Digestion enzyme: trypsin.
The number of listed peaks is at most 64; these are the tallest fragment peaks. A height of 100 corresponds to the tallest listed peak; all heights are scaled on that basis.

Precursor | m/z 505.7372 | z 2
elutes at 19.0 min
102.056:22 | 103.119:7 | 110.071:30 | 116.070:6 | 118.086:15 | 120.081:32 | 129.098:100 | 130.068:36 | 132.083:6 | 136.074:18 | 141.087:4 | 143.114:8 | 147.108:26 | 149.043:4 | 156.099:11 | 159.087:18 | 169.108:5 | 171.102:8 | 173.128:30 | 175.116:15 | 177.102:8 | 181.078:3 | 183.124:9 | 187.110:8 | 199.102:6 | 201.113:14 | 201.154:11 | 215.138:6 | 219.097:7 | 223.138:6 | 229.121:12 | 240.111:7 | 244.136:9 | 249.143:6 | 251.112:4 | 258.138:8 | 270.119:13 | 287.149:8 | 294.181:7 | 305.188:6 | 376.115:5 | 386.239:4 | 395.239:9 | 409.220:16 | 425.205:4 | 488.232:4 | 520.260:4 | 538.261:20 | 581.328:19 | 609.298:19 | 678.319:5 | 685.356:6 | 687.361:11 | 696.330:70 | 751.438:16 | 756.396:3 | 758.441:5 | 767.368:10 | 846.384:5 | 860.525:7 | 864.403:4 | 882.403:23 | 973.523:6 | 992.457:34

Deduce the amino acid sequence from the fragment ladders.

Neutral mass 1009.460 Da (precursor m/z 505.7372, 2+).

y ladder, read from the C-terminal end, beginning with water plus a proton (19.018):
y1 175.116: +156.098 = R
y3 409.220: +234.104 = a gap that could be A + Y, or F + S, or H + P
y4 538.261: +129.041 = E
y5 609.298: +71.037 = A
y6 696.330: +87.032 = S
y7 882.403: +186.073 = W
Difference between MH+ and the last y ion: 128.06 = Q

What the steps support is QWSAE[gap 234.104]R; they leave the rest open.

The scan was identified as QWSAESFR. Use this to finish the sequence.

SF weighs 234.100, for the gap of 234.104.
Whole peptide: calculated 1009.462 Da, measured 1009.460.

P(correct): 99%
Peak labels: 102.056 imm. E; 120.081 imm. F; 175.116 y1; 287.149 a2; 409.220 y3; 538.261 y4; 609.298 y5; 678.319 y6-H2O; 696.330 y6; 864.403 y7-H2O; 882.403 y7